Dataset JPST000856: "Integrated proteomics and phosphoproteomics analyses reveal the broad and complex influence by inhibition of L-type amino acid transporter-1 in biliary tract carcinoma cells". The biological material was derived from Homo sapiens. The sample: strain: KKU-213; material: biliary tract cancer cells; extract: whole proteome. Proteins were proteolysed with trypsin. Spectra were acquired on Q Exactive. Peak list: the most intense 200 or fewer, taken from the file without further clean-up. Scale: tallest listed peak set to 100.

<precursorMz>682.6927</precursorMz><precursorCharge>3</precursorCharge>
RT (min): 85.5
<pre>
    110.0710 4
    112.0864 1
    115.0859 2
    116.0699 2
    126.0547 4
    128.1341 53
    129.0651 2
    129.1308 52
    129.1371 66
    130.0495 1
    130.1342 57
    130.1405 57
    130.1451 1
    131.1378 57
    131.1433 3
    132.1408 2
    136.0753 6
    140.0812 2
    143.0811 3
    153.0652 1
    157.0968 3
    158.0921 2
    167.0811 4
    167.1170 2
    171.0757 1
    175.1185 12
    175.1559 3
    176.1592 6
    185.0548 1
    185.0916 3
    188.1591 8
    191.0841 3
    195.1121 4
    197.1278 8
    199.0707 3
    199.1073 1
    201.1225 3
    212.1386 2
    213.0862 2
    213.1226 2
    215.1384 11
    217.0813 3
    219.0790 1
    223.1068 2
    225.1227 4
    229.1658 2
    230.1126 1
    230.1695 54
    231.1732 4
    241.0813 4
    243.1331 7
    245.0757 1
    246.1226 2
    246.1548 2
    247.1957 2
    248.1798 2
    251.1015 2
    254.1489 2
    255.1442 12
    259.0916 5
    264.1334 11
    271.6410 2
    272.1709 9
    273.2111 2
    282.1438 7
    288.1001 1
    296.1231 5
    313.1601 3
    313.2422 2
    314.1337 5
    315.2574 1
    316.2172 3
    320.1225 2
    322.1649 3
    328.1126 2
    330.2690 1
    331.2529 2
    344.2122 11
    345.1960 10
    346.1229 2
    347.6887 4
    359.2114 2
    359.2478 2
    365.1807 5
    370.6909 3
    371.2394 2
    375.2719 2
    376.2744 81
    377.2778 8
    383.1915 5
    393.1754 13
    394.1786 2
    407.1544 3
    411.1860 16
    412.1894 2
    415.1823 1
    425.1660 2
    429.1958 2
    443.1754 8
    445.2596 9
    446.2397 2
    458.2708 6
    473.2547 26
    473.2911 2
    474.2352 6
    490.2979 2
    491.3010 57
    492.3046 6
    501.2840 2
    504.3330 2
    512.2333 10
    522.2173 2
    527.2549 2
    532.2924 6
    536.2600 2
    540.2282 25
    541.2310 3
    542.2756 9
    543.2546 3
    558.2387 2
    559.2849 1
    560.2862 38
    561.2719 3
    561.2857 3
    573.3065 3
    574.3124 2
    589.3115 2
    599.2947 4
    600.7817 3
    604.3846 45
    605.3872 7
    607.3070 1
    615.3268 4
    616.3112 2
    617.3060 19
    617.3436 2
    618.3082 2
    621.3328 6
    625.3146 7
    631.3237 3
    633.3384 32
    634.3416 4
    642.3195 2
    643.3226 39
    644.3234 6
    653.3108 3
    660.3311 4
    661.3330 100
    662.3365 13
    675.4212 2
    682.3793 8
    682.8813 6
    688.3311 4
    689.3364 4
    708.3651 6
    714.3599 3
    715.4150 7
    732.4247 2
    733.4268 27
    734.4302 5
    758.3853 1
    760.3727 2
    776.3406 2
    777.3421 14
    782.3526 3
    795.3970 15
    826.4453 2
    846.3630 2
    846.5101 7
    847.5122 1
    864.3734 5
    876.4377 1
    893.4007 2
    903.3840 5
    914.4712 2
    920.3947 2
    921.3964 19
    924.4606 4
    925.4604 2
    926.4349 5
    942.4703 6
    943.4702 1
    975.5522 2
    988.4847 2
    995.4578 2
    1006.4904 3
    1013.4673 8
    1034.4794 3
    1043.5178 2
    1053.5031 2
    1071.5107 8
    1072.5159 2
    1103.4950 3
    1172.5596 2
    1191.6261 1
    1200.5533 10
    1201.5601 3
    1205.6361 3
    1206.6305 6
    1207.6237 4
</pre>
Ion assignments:
y1 +K[TMT6plex] 376.2744
y2 +D 491.3010
y2²⁺ 246.1548
y3 +L 604.3846
y4 +E 733.4268
y5 +L 846.5101
y6 +E 975.5522
y8 +SE 1191.6261
b1 +[TMT6plex]-N 344.2122
b2 +E 473.2547
b3 +S 560.2862
b4 +T 661.3330
b5 +P 758.3853
b7 +PS 942.4703
b8 +E 1071.5107
b9 +E 1200.5533
y1-NH3 359.2478
y2-H2O 473.2911
y4-H2O 715.4150
b3-H2O 542.2756
b3-NH3 543.2546
b4-H2O 643.3226
b7-H2O 924.4606
b8-H2O 1053.5031
a1 316.2172
a2 445.2596
a3 532.2924
a4 633.3384
a7 914.4712
a8 1043.5178
a9 1172.5596
int PS-CO 157.0968
int PS-H2O 167.0811
int PP-CO 167.1170
int PS 185.0916
int PP 195.1121
int ES-H2O 199.0707
int TP 199.1073
int EL-CO 215.1384
int ES 217.0813
int EL-H2O 225.1227
int EE-H2O 241.0813
int EL 243.1331
int EE 259.0916
int PPS-H2O 264.1334
int PPS 282.1438
int PSE-H2O 296.1231
int PSE 314.1337
int SEE-H2O 328.1126
int SEE 346.1229
int STPP 383.1915
int PPSE 411.1860
int ESTP 415.1823
int PSEE 443.1754
int PPSEE 540.2282
int PPSEEL 653.3108
whole tag 230.1695
tag reporter 128.1341
tag reporter 129.1308
tag reporter 129.1371
tag reporter 130.1342
tag reporter 130.1405
tag reporter 130.1451
tag reporter 131.1378
tag reporter 131.1433
tag reporter M+1 132.1408
whole tag M+1 231.1732
y1 M+1 377.2778
int PPSE M+1 412.1894
y2 M+1 492.3046
int PPSEE M+1 541.2310
b3 M+1 561.2857
y3 M+1 605.3872
a4 M+1 634.3416
b4-H2O M+1 644.3234
b4 M+1 662.3365
y4 M+1 734.4302
y5 M+1 847.5122
b7-H2O M+1 925.4604
b7 M+1 943.4702
b8 M+1 1072.5159
b9 M+1 1201.5601
Proposed peptide: [TMT6plex]-NESTPPSEELELDK[TMT6plex], probability 0.99
PTMs: a TMT 6/10/11-plex tag on the N-terminus and a TMT 6/10/11-plex tag on K14 | Elemental formula: C82[13C]8H146N18[15N]2O33 | Matched intensity: 73% | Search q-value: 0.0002 | Residues whose order the peaks leave open: none
Looks chimeric with: [TMT6plex]-DESTDSGLSMSSYSVPR, 3+, precursor 682.99. Ions: y1 175.1185, y2 272.1709, y3 371.2394, y4 458.2708, b2 474.2352, b3 561.2719, y5 621.3328, y6 708.3651, b5 777.3421, y7 795.3970, b6 864.3734, b7 921.3964, y8 926.4349, y9 1013.4673, b8 1034.4794